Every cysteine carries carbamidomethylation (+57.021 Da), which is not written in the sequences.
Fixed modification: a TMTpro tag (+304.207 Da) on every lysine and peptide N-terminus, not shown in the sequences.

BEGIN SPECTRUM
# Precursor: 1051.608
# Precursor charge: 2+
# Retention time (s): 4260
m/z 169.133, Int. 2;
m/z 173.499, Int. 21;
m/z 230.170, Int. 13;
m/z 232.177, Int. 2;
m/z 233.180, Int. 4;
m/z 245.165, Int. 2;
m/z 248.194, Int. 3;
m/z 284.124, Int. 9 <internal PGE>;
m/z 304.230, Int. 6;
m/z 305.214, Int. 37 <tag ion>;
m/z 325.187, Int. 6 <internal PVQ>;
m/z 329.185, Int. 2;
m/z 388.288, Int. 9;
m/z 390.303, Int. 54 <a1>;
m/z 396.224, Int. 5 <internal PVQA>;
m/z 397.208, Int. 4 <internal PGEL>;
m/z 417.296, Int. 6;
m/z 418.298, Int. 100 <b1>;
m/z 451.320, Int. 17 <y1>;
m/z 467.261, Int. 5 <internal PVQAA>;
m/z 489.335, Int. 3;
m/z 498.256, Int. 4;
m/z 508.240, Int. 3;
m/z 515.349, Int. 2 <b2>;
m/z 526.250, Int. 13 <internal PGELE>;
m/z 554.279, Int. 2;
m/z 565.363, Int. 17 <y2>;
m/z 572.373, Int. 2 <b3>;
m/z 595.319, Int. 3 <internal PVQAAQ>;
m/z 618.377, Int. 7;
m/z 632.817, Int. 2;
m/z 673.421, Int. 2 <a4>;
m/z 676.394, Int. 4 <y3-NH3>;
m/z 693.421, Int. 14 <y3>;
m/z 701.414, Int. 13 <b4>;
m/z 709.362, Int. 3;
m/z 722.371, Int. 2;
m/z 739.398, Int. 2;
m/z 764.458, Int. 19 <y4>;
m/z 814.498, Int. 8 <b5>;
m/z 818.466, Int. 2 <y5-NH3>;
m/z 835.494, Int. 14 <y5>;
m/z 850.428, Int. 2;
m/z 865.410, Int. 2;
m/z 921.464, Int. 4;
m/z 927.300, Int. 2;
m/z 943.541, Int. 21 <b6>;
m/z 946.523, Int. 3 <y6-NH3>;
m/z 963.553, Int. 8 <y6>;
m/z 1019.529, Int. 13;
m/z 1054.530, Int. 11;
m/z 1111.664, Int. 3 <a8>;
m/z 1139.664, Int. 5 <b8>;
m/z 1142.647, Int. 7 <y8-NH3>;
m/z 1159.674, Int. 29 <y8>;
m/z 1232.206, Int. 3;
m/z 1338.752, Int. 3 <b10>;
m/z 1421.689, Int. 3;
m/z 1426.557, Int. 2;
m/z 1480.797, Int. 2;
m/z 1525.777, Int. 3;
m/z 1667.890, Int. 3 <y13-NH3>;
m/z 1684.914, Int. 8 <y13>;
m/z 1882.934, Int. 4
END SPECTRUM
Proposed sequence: LPGELEPVQAAQNK
Confidence in the match: 99%
Runners-up: nothing close
Modifications: only the fixed ones | Formula: C81[13C]14H158N20[15N]4O28 | Share of listed intensity explained: 74% | From protein: Eukaryotic translation initiation factor 3 subunit G (Eif3g, Q5RK09) | Location: 196-209 | Observed mass: 2101.201 Da

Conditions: The sample was taken from Rattus norvegicus. Sample conditions: material: whole brain. Enzyme: trypsin. Instrument: Orbitrap Fusion (fragmentation by HCD).